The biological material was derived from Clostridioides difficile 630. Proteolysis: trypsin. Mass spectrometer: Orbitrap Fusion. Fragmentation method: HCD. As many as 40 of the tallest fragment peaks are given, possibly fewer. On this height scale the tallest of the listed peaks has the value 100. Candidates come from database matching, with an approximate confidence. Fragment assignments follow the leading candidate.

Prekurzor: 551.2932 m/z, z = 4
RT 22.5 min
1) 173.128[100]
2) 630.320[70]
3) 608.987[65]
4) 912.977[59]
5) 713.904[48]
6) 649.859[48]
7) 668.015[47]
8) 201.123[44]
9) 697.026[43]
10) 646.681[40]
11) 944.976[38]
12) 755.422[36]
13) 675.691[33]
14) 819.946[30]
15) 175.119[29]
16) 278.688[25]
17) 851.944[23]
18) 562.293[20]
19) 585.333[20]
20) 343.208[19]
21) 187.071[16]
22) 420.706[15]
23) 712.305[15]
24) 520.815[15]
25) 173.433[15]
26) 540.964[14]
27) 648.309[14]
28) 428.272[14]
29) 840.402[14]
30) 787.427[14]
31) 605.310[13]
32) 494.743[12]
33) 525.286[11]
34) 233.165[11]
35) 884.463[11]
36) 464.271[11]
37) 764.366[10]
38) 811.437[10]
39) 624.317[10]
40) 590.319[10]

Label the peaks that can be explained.
175.12 [y(1)], 428.27 [y(3)], 278.69 [y(4)²⁺], 343.21 [y(5)²⁺], 464.27 [y(7)²⁺], 520.82 [y(8)²⁺], 585.33 [y(9)²⁺], 649.86 [y(10)²⁺], 713.90 [y(11)²⁺], 787.43 [y(12)²⁺], 525.29 [y(12)³⁺], 851.94 [y(13)²⁺], 944.98 [y(15)²⁺], 630.32 [y(15)³⁺], 668.02 [y(16)³⁺], 697.03 [y(17)³⁺], 201.12 [b(2)], 755.42 [y(12)-CH4SO²⁺], 819.95 [y(13)-CH4SO²⁺], 912.98 [y(15)-CH4SO²⁺], 173.13 [a(2)], 187.07 [internal GE]

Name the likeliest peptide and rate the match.
LSLGEEM[Oxidation]KEEIIEEKPRR (0.99)

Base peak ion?
Peak at m/z 173.128, assigned a(2): the first 2 residues (LS), charge 1+, minus CO.

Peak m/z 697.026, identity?
The identity of the m/z 697.026 peak is y(17)³⁺: the last 17 residues (SLGEEMKEEIIEEKPRR), charge 3+.

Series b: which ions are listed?
b2.

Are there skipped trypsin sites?
The number of missed sites is 2: after K8 and R17.